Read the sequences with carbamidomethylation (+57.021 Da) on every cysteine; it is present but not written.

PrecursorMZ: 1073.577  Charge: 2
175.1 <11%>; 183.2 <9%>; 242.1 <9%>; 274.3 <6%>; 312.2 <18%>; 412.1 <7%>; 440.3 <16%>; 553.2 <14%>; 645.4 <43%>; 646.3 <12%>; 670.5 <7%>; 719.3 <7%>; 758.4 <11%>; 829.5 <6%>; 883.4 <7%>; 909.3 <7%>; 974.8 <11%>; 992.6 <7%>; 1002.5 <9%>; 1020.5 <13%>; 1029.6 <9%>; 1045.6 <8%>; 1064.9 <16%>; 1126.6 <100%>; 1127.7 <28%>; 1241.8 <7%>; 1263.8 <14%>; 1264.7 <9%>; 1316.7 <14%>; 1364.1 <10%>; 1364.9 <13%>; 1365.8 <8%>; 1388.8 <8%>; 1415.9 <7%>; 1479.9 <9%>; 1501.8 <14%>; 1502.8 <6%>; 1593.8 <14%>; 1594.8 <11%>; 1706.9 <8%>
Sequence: [+27.9949]-VAIQLNDTHPSLAIPELMR
Confidence: 80%
Assigned peaks:
mz,ion
1126.6,y10
645.4,y5
1127.7,y10 isotope
312.2,b3
440.3,b4
1064.9,p-H2O^2+
1501.8,b14
553.2,b5
1593.8,y14
1263.8,y11
1364.9,y12
1020.5,b9
646.3,y5 isotope
1594.8,y14 isotope
758.4,y6
175.1,y1
974.8,y17^2+
1029.6,y9
1002.5,b9-H2O
1264.7,y11 isotope
1479.9,y13
1706.9,y15
1388.8,b13
1365.8,y12 isotope
992.6,a9
909.3,y16-H2O^2+
883.4,b8
1502.8,b14 isotope
829.5,y7

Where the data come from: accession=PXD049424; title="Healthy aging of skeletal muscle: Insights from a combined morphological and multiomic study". Organism: Homo sapiens. Digest: trypsin. Mass spectrometer Orbitrap Fusion Lumos, fragmentation HCD. Fragment m/z values are accurate only to about 0.5.